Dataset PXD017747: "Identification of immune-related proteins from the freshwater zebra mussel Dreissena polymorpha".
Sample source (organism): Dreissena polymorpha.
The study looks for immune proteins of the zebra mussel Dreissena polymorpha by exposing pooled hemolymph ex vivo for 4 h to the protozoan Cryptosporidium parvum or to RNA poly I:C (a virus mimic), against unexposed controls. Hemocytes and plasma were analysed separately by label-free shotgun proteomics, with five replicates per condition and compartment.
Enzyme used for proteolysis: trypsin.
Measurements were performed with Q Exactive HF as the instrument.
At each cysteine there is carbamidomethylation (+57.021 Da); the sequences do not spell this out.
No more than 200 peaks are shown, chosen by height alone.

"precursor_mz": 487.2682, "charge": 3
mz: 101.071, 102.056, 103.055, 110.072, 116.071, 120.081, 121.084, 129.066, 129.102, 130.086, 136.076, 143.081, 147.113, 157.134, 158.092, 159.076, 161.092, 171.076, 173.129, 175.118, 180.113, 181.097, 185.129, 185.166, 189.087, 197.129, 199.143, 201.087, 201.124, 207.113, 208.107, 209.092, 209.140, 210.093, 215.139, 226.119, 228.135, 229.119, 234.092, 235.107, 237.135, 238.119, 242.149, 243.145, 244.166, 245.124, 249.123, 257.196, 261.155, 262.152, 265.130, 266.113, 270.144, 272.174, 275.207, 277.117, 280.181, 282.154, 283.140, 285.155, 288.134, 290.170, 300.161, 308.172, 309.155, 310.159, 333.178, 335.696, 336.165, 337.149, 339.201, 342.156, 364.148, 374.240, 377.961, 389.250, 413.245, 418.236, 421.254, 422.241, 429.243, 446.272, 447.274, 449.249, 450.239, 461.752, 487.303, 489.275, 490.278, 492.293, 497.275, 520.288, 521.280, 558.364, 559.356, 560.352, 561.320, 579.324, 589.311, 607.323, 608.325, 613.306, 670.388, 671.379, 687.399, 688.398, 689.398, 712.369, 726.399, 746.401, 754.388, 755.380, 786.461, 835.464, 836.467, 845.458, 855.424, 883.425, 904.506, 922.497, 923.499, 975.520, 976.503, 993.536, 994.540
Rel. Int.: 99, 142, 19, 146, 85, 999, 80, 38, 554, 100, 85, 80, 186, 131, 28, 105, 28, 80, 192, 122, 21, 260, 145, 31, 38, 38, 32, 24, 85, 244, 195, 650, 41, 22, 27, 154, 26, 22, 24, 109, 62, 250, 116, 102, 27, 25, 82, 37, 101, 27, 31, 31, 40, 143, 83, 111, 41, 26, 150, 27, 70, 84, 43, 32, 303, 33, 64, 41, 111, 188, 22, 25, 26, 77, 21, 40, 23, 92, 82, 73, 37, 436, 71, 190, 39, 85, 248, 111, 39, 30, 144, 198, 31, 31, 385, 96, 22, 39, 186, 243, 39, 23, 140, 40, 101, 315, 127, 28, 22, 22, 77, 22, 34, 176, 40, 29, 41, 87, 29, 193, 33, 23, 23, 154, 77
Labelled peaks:
* 147.113 = y1
* 275.207 = y2
* 389.250 = y3
* 446.272 = y4
* 559.356 = y5
* 280.181 = y5^2
* 688.398 = y6
* 835.464 = y7
* 418.236 = y7^2
* 922.497 = y8
* 461.752 = y8^2
* 993.536 = y9
* 497.275 = y9^2
* 226.119 = b2
* 283.140 = b3
* 129.102 = y1-18
* 130.086 = y1-17
* 257.196 = y2-18
* 429.243 = y4-17
* 670.388 = y6-18
* 335.696 = y6-18^2
* 975.520 = y9-18
* 976.503 = y9-17
* 208.107 = b2-18
* 209.092 = b2-17
* 265.130 = b3-18
* 266.113 = b3-17
* 336.165 = b4-18
* 337.149 = b4-17
* 449.249 = b5-18
* 450.239 = b5-17
* 520.288 = b6-18
* 607.323 = b7-18
* 754.388 = b8-18
* 883.425 = b9-18
* 101.071 = a1
* 129.066 = int GA
* 157.134 = int AI-28
* 159.076 = int AS
* 185.129 = int AI
* 207.113 = int SF-28
* 235.107 = int SF
* 242.149 = int GAI
* 243.145 = int NK
* 249.123 = int FE-28
* 277.117 = int FE
* 285.155 = int IGN
* 339.201 = int PGAI
* 364.148 = int SFE
* 102.056 = imm. E
* 120.081 = imm. F
* 121.084 = imm. F iso1
* 210.093 = b2-17 iso1
* 447.274 = y4 iso1
* 608.325 = b7-18 iso1
* 689.398 = y6 iso1
* 836.467 = y7 iso1
* 923.499 = y8 iso1
* 994.540 = y9 iso1
Sequence: QPGAIASFEIGNKK (fairly confident); alternatively QPGALASFEIGNKK (doubtful)
These differ only by I and L, which have the same mass.
Molecular formula: C65H106N18O20
Precursor mass error: -0.2 ppm
Explained intensity: 66%
Backbone bonds with an ion: 11 of 13
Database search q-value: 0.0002
Observed mass: 1458.783 Da
Residues whose order the peaks leave open: Q1-P2, A4-I5